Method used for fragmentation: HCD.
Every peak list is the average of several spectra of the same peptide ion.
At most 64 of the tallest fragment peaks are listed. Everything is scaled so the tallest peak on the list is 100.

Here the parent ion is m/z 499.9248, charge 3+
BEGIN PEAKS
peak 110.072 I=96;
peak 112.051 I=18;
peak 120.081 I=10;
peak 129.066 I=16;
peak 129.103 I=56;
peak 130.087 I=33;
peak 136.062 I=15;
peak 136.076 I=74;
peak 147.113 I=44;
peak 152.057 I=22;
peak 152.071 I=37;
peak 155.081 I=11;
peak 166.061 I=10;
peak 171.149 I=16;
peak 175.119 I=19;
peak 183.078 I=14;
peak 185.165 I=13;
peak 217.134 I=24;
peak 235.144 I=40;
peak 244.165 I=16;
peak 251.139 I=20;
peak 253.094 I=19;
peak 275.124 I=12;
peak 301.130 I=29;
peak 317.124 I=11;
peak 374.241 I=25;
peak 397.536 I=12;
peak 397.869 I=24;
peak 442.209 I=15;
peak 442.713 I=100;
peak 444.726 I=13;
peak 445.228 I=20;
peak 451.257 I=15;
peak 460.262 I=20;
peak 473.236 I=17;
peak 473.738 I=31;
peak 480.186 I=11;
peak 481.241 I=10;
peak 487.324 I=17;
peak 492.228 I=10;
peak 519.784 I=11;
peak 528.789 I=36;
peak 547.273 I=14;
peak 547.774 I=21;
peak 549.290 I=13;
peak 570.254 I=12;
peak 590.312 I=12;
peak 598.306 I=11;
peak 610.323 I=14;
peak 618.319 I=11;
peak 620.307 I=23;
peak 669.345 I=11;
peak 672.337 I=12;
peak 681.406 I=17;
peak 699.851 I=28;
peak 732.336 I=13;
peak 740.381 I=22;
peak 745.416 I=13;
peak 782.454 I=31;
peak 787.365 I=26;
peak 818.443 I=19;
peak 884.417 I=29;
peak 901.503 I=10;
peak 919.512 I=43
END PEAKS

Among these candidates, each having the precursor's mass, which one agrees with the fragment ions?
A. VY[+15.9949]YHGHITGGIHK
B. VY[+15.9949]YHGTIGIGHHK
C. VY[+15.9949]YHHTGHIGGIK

C = VY[+15.9949]YHHTGHIGGIK. In terms of matched b and y ions, the counts are 7 for A, 7 for B and 11 for C.

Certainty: firm
Annotation:
m/z 147.113: y1
m/z 374.241: y4
m/z 487.324: y5
m/z 244.165: y5++
m/z 681.406: y7
m/z 782.454: y8
m/z 919.512: y9
m/z 460.262: y9++
m/z 528.789: y10++
m/z 610.323: y11++
m/z 699.851: y12++
m/z 129.103: y1-H2O
m/z 130.087: y1-NH3
m/z 901.503: y9-H2O
m/z 451.257: y9-H2O++
m/z 519.784: y10-H2O++
m/z 251.139: a2
m/z 480.186: internal-Y[+15.9949]YH
m/z 110.072: immonium H
m/z 136.076: immonium Y